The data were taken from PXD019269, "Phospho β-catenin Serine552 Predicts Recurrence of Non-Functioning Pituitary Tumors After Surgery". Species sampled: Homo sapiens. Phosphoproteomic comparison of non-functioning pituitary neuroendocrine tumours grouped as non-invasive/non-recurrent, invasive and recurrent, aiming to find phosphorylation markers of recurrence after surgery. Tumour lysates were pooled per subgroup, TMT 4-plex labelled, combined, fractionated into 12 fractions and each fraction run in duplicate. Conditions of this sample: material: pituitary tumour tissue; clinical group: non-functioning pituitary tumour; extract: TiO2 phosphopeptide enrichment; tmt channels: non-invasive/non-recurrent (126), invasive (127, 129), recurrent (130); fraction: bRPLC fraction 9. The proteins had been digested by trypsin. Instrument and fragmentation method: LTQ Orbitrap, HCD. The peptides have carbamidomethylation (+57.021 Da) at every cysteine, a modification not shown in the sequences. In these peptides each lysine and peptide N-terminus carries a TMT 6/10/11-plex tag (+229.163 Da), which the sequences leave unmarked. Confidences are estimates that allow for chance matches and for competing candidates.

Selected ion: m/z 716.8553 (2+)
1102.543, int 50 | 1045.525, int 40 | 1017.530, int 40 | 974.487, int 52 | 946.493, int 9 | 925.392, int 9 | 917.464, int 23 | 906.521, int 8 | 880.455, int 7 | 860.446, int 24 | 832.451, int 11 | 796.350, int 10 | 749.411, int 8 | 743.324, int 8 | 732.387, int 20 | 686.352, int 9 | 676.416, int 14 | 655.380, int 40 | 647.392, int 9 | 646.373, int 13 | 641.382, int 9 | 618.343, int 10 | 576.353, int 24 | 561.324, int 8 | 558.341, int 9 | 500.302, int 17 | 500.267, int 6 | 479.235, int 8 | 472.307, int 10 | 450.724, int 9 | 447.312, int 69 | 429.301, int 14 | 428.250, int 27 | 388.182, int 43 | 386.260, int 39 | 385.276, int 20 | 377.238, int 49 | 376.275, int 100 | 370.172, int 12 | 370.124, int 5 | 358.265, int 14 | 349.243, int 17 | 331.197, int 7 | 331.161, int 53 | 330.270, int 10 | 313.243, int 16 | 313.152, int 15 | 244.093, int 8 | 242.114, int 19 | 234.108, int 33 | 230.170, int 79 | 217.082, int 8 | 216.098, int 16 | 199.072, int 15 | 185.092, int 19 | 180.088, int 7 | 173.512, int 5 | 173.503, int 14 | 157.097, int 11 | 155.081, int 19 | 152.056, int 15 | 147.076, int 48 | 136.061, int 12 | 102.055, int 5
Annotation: {"147.076": "y(1) +Q", "234.108": "y(2) +S", "331.161": "y(3) +P", "388.182": "y(4) +G", "377.238": "b(1) +F", "561.324": "b(3) +PS", "618.343": "b(4) +G", "732.387": "b(5) +N", "860.446": "b(6) +Q", "917.464": "b(7) +G", "974.487": "b(8) +G", "1045.525": "b(9) +A", "1102.543": "b(10) +G", "216.098": "y(2)-H2O", "217.082": "y(2)-NH3", "313.152": "y(3)-H2O", "370.172": "y(4)-H2O", "349.243": "a(1)", "832.451": "a(6)", "946.493": "a(8)", "1017.530": "a(9)", "242.114": "PSG internal", "230.170": "intact tag"}
Peptide candidates:
1. FPSGNQGGAGPSQ, 99%
Precursor error: +1.0 ppm
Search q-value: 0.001
From protein: Transitional endoplasmic reticulum ATPase (VCP, P55072)
Position in protein: 773-785
Taxon: Homo sapiens